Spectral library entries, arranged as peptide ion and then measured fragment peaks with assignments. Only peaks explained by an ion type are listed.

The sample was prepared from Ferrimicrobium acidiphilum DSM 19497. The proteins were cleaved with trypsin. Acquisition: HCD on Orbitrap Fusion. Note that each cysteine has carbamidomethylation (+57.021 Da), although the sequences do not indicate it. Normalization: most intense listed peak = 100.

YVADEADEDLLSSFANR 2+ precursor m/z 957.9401
235.144 = 55.69 a2
263.140 = 41.42 b2
289.157 = 16.77 y2
507.268 = 19.60 y4
681.334 = 100.00 y6
794.416 = 53.81 y7
907.498 = 46.92 y8
1022.524 = 49.88 y9
1151.560 = 28.35 y10
1266.604 = 93.67 y11
1337.640 = 82.96 y12
1466.690 = 29.63 y13
1581.707 = 29.90 y14
1652.755 = 67.90 y15
How sure: firm